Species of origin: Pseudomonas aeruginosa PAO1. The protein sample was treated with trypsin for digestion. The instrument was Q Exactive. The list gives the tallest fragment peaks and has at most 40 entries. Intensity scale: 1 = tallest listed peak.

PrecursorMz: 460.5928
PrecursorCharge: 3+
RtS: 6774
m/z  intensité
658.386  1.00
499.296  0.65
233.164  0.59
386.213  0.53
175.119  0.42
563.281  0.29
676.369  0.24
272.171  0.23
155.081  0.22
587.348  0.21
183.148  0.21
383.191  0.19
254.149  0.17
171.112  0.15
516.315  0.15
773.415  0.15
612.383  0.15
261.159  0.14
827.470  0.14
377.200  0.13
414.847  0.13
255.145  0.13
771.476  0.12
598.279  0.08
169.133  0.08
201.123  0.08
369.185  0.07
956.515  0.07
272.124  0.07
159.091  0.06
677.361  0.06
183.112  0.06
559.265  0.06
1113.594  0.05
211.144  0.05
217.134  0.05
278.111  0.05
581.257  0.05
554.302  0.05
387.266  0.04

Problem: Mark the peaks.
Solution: {"b2": 171.112, "y1": 175.119, "internal VPG": 254.149, "y2-NH3": 255.145, "y2": 272.171, "y3-NH3": 369.185, "internal PGVE": 383.191, "y3": 386.213, "y4": 499.296, "internal PGVETN": 598.279, "y5": 612.383, "y7": 827.470, "y8": 956.515}

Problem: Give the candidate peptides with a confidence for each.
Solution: AVPGVETNLLNPR
Confidence: 0.99